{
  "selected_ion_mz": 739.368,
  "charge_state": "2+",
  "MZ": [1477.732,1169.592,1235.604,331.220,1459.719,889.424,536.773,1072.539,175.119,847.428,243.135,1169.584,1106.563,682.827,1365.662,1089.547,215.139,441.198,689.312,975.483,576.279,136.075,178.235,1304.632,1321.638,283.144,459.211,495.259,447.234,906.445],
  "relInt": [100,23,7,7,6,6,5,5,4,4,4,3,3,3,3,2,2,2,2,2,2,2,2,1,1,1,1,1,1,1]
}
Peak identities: y1 175.119; y2 331.220; y7 906.445; y9 1106.563; y10 1235.604; y11(2+) 682.827; b2 243.135; b4 459.211; y7-NH3 889.424; b4-H2O 441.198; a2 215.139; parent 1477.732
Possible identities:
#1 LEESISIMEDRR (confidence 99%)
Modifications: none
Molecular formula: C60H104N18O23S
Calculated mass: 1476.7242 Da
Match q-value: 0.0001

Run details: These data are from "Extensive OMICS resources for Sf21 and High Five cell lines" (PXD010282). The study's record names Spodoptera frugiperda and Trichoplusia ni. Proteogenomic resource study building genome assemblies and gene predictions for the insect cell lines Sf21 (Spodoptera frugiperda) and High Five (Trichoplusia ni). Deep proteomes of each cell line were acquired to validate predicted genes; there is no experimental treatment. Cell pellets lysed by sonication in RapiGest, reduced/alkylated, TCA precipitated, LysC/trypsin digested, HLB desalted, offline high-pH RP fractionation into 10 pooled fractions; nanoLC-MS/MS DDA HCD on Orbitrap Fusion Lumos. Sample details: strain: High Five; material: cells; extract: tryptic peptides, high pH reversed-phase prefractionated; method: MaxQuant Andromeda peak list, HCD FTMS. Proteins were subjected to digestion with trypsin. Note that fragments of known charge are reported as if singly charged.